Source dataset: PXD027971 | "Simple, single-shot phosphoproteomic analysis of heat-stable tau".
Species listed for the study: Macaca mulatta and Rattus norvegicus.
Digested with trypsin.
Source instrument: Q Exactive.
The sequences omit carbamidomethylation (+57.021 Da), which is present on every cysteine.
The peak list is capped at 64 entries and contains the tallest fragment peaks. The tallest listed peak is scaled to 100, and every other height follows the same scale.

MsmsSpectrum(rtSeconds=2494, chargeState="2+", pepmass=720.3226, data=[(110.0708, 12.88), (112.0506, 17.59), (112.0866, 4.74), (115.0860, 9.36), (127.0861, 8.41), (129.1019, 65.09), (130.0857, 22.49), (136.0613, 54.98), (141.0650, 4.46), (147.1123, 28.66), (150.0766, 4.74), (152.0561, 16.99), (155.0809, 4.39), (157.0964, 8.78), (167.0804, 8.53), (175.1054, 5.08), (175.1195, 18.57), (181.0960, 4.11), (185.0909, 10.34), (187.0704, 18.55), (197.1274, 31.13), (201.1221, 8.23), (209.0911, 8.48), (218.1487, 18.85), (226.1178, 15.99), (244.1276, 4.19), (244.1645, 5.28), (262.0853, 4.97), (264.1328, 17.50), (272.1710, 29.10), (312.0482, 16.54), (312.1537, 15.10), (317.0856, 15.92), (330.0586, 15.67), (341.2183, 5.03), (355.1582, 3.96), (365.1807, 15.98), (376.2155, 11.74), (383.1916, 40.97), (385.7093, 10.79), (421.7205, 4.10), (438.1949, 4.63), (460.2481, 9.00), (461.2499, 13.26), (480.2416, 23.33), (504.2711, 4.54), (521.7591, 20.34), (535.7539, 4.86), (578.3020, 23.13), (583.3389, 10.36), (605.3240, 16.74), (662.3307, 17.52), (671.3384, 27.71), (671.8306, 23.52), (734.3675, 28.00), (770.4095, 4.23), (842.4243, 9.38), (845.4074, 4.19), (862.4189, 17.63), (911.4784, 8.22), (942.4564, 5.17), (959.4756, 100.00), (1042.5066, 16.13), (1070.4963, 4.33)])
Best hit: ADLT[+79.9663]PQETQGTAK (very strong)
Mods: phosphorylation on T4
Molecular formula: C56H95N16O26P
Cleavages seen: 9 of 12
Protein match: Breast carcinoma-amplified sequence 1 homolog (Bcas1, Q3ZB98)
Residues: 326-338
What each peak is: 147.1123 y1 | 218.1487 y2 | 376.2155 y4 | 504.2711 y5 | 605.3240 y6 | 734.3675 y7 | 862.4189 y8 | 959.4756 y9 | 480.2416 y9++ | 187.0704 b2 | 129.1019 y1-H2O | 130.0857 y1-NH3 | 201.1221 y2-NH3 | 942.4564 y9-NH3 | 1042.5066 y10-H3PO4 | 521.7591 y10-H3PO4++ | 578.3020 y11-H3PO4++ | 383.1916 b4-H3PO4 | 671.3384 p-H3PO4++ | 226.1178 internal PQ | 355.1582 internal PQE